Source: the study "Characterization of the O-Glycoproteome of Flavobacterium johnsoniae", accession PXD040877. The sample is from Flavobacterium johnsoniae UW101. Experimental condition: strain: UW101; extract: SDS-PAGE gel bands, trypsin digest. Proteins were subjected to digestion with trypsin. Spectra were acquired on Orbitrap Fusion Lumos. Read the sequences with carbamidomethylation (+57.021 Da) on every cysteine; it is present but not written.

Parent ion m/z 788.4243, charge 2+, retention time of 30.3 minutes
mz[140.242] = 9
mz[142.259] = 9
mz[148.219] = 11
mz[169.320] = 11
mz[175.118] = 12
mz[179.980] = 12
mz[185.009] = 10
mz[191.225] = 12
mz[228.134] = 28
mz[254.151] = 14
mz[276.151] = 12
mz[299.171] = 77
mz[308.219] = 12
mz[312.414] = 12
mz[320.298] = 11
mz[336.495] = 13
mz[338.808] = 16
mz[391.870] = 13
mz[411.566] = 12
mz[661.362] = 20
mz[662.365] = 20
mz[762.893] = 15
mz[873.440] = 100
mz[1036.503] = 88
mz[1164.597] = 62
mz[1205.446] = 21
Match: LNAIKYPDANSTLR
Assignment confidence: secure
Mods: none | Chemical formula: C69H114N20O22 | Precursor mass error: -4.8 ppm | Bond coverage: 7 of 13 | Protein match: Dipeptidyl-peptidase (Fjoh_0416, A5FMW8) | Position in protein: 557-570 | Taxon: Flavobacterium johnsoniae | Observed mass: 1574.834 Da | Order not shown by the fragments: L1-N2, P7-D8, A9-L13
Matched peaks: 873.440 y8+ | 1036.503 y9+ | 299.171 b3+ | 1164.597 y10+ | 228.134 b2+ | 661.362 y6+ | 175.118 y1+